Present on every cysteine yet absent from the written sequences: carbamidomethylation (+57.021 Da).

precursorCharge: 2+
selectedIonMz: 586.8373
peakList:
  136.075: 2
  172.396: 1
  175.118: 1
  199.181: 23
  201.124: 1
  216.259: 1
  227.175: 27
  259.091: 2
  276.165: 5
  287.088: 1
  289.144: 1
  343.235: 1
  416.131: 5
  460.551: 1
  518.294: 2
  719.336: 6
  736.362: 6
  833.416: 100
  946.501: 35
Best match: LLLPW(diox)LETR (prob. 0.90)
Modified residues: dioxidation on W5
Molecular formula: C55H89N13O15
Monoisotopic mass: 1171.6601 Da
Share of listed intensity explained: 92%
Bond coverage: 6 of 8
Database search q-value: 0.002
Measured neutral mass: 1171.660 Da
Order not fixed by the main ion series: L6-E7
Peak labels: 175.118 y1 +R, 276.165 y2 +T, 518.294 y4 +LE, 736.362 y5 +W(diox), 833.416 y6 +P, 946.501 y7 +L, 227.175 b2 +LL, 719.336 y5-NH3, 199.181 a2

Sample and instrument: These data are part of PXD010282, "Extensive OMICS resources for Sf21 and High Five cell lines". Organisms in this study: Spodoptera frugiperda and Trichoplusia ni. Experimental condition: strain: High Five; material: cells; extract: tryptic peptides, high pH reversed-phase prefractionated; method: MaxQuant Andromeda peak list, HCD FTMS. The digesting enzyme was trypsin. Note that fragments of known charge are reported as if singly charged.